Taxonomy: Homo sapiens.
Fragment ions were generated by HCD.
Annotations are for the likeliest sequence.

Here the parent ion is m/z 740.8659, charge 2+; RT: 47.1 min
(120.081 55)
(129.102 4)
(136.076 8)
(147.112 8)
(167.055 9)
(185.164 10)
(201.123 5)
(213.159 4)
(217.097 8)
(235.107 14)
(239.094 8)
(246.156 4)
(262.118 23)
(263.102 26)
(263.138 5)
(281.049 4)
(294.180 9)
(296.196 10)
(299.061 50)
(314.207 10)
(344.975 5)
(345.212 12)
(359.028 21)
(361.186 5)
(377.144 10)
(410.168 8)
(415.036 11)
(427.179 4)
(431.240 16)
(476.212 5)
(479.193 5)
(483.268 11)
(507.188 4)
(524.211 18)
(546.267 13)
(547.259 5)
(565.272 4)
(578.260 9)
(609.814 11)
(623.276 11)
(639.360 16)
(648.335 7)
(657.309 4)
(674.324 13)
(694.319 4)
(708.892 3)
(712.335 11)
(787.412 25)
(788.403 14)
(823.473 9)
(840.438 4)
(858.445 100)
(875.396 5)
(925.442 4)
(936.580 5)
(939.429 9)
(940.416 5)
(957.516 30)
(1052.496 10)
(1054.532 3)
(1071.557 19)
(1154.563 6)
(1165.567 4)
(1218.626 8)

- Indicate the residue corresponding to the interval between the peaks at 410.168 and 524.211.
  Difference 114.043, in line with asparagine (N) (residue mass 114.043).

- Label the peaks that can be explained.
  147.112: y1 | 294.180: y2 | 431.240: y3 | 546.267: y4 | 674.324: y5 | 787.412: y6 | 858.445: y7 | 957.516: y8 | 1071.557: y9 | 1218.626: y10 | 609.814: y10 2+ | 263.102: b2 | 410.168: b3 | 524.211: b4 | 623.276: b5 | 694.319: b6 | 129.102: y1-H2O | 840.438: y7-H2O | 1054.532: y9-NH3 | 507.188: b4-NH3 | 235.107: a2 | 262.118: internal FN | 361.186: internal FNV | 377.144: internal DFN | 476.212: internal DFNV | 120.081: imm F

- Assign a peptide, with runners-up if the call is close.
  FDFNVALQDHFK
Certainty: 99%

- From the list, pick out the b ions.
  b2, b3, b4, b5 and b6.

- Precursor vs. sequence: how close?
  Compared with the calculated m/z (740.8646), the error amounts to +1.7 ppm.

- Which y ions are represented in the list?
  y1, y2, y3, y4, y5, y6, y7, y8, y9 and y10.

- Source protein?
  Adaptin ear-binding coat-associated protein 2 (NECAP2, Q9NVZ3), residues 116 to 127.